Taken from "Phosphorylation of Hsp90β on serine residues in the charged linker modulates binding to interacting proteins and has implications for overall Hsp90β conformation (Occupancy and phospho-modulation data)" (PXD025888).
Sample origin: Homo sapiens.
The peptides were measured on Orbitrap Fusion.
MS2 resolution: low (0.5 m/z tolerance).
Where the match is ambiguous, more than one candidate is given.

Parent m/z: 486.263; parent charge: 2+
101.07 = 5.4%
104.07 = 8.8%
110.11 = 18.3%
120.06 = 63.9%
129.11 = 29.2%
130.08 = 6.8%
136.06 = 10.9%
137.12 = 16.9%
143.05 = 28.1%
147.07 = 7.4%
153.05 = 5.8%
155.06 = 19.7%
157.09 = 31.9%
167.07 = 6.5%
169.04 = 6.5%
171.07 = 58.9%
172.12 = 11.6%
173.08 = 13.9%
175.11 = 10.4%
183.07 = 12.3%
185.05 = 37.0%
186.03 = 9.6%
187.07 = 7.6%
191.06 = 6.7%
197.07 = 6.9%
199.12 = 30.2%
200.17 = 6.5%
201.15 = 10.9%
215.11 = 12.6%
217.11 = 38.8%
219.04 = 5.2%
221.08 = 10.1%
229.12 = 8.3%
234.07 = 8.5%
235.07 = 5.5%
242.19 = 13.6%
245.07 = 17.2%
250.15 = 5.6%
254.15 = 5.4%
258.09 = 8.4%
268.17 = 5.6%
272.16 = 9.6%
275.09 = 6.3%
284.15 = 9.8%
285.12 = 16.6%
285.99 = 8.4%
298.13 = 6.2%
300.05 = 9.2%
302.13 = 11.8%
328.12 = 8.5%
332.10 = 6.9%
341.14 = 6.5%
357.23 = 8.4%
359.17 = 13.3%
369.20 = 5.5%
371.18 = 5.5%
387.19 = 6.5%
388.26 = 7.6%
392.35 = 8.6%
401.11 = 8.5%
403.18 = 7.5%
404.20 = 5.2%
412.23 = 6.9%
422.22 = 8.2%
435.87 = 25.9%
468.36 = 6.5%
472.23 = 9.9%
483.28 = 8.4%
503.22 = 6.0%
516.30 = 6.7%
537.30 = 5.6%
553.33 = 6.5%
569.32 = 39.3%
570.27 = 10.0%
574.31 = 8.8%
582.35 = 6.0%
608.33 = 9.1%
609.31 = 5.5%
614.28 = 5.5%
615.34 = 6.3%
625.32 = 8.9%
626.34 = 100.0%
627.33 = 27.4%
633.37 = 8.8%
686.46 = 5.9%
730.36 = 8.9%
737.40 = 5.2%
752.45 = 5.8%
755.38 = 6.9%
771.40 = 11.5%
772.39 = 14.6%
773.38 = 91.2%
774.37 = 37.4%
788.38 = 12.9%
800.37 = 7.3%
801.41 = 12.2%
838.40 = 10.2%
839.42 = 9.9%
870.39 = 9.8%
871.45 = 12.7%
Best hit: TPFGPLSSR[Label:13C(6)15N(4)]
Confidence: 99%
Elemental formula: C37[13C]6H68N8[15N]4O13
Protein match: Forkhead box protein K1 (FOXK1, P85037)
Precursor neutral mass: 970.511 Da
Peaks accounted for: Imm-F (120.06); y1-H2O+ (167.07); a2+ (171.07); y1+ (185.05); b2+ (199.12); y2-H2O+ (254.15); y2+ (272.16); y5++ (285.12); b3-H2O+ (328.12); y3-H2O+ (341.14); y3+ (359.17); y7++ (387.19); b4+ (403.18); y8++ (435.87); y4+ (472.23); y5+ (569.32); y5+ isotope (570.27); y6-H2O+ (608.33); y6+ (626.34); y6+ isotope (627.33); y7-H2O+ (755.38); y7+ (773.38); y7+ isotope (774.37); y8+ (870.39)